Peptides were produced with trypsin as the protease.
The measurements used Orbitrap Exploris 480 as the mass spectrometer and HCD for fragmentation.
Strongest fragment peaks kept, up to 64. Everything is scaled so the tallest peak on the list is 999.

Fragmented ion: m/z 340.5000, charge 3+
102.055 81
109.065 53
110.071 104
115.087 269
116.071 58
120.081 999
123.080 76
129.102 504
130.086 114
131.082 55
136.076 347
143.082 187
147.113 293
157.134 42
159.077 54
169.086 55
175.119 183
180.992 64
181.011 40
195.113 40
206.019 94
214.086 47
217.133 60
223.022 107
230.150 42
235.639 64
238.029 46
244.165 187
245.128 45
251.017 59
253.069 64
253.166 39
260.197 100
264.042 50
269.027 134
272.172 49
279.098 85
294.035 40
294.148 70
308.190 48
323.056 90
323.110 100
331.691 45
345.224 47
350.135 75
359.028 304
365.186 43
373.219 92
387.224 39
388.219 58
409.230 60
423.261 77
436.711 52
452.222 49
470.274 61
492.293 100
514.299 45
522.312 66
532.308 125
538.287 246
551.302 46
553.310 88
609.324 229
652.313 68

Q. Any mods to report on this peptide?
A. Yep: oxidation on M7.

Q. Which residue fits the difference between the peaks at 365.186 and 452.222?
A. Observed difference: 87.036. Matching residue: serine (S). Residue mass: 87.032.

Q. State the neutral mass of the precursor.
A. In daltons, 1018.478, from (m/z − 1.00728) × 3.

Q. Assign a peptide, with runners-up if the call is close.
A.
* FKYESAM[Oxidation]K: very strong, 99%

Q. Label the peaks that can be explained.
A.
147.113 → y1
294.148 → y2
365.186 → y3
452.222 → y4
436.711 → y7^2+
129.102 → y1-H2O
130.086 → y1-NH3
230.150 → y2-CH4SO
388.219 → y4-CH4SO
102.055 → imm. E
120.081 → imm. F
136.076 → imm. Y